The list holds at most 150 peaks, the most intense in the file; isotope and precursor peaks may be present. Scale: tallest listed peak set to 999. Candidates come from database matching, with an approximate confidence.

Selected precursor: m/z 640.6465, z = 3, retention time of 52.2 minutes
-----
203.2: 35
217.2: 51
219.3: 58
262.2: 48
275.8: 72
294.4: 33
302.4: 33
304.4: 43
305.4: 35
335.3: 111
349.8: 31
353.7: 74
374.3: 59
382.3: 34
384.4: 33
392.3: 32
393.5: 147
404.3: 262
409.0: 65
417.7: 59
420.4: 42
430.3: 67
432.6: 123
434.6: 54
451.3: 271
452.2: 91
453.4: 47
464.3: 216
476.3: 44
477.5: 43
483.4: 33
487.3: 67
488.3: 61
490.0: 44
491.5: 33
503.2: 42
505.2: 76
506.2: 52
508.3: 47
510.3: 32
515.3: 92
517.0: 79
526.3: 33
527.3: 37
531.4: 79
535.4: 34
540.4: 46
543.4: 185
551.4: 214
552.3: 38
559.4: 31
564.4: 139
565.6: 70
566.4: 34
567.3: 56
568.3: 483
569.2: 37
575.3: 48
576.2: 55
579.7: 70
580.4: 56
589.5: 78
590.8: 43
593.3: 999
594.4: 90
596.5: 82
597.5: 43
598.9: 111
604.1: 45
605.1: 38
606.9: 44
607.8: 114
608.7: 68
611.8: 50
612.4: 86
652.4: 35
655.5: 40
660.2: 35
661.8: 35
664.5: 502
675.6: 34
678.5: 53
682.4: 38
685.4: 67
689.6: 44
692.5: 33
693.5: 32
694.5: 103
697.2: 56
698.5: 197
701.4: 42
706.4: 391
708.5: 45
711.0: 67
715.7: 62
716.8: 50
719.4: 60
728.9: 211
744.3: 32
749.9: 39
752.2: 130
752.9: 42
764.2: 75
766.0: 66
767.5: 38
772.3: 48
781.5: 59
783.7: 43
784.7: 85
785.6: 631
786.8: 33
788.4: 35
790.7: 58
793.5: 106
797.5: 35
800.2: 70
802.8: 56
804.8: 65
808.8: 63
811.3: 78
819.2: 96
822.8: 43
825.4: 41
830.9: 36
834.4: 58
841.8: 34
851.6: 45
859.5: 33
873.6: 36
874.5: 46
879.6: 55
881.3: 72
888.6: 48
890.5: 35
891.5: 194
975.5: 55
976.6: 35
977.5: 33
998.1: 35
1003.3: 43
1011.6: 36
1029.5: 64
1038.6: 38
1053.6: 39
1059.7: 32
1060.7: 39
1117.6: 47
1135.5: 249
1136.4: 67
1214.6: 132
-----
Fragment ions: {"335.3": "y(2)", "393.5": "b(4)++", "404.3": "b(1)", "464.3": "y(3)", "515.3": "b(6)++", "551.4": "b(2)", "552.3": "b(2) iso1", "568.3": "y(9)++", "593.3": "y(4)", "594.4": "y(4) iso1", "598.9": "b(8)-H2O++", "607.8": "b(8)++", "664.5": "b(9)++", "698.5": "b(3)", "706.4": "y(5)", "728.9": "b(10)++", "784.7": "b(11)-H2O++", "785.6": "b(4)", "793.5": "b(11)++", "834.4": "y(6)", "891.5": "y(7)", "1029.5": "b(6)", "1038.6": "y(8)", "1135.5": "y(9)", "1136.4": "y(9) iso1", "1214.6": "b(8)"}
Rank 1: [+304.2054]-VM[+15.9949]FSPFGQIEEC[+57.0215]R (very strong, 99%)
Chemical formula: C77[13C]7H130N21[15N]O25S2 | Theoretical neutral mass: 1918.9224 Da | Bond coverage: 11 of 12 | Order not shown by the fragments: C12-R13

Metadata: Origin (species): Rattus rattus. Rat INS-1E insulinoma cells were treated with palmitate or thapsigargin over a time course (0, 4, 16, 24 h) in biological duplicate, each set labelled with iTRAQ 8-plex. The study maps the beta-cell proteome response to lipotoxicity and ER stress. Sample conditions: material: INS-1E insulinoma cells; strain: INS-1E. Enzyme: trypsin. Acquisition: CID on LTQ Orbitrap Velos. Fragment masses are of low resolution, good to about 0.5 m/z.